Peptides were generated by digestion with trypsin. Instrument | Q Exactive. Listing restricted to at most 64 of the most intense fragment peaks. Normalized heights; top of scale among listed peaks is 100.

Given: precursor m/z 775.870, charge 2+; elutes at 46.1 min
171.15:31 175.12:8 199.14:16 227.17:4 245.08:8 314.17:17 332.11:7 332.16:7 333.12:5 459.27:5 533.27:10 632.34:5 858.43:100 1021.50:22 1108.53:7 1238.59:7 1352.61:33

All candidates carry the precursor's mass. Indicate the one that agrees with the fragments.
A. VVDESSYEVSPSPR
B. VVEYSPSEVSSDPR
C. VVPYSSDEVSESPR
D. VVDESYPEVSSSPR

D. Match counts for b and y ions: 6 for A, 3 for B, 3 for C and 9 for D.

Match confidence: 99%
Annotation:
175.12: y1
533.27: y5
632.34: y6
858.43: y8
1021.50: y9
1108.53: y10
1352.61: y12
199.14: b2
314.17: b3
171.15: a2
245.08: DE internal
332.11: DES internal